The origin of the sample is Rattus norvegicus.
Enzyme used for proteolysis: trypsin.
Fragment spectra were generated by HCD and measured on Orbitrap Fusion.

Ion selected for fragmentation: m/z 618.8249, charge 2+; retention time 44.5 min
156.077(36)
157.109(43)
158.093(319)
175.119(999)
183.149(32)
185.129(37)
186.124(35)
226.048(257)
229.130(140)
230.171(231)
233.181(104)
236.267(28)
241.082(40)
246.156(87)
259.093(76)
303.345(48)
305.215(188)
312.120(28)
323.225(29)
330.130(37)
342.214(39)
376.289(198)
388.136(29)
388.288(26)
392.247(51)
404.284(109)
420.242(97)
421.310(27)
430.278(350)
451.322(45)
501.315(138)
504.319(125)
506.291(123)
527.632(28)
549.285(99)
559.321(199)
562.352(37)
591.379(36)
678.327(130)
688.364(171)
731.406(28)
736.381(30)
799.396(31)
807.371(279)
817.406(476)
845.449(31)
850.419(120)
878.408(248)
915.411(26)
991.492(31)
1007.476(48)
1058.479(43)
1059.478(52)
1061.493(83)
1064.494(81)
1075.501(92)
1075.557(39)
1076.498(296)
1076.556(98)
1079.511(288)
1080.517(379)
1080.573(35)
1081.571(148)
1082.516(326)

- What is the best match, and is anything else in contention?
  {"[TMTpro]-DEEEALAR": "99%"}

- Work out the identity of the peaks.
  y1-H2O at 157.109, y1-NH3 at 158.093, y1 at 175.119, int(AL) at 185.129, y2-NH3 at 229.130, int(EE-H2O) at 241.082, y2 at 246.156, int(EE) at 259.093, cleaved tag at 305.215, int(EEA-H2O) at 312.120, int(EEA) at 330.130, y3-NH3 at 342.214, int(EEE) at 388.136, a1 at 392.247, b1 at 420.242, y4 at 430.278, b2 at 549.285, y5 at 559.321, b3 at 678.327, y6 at 688.364, y7-H2O at 799.396, b4 at 807.371, y7 at 817.406, b5 at 878.408, b6 at 991.492

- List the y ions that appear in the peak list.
  y1, y2, y4, y5, y6 and y7.

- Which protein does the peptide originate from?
  CWF19-like protein 1 (Cwf19l1, A6JHE9), residues 515 to 522.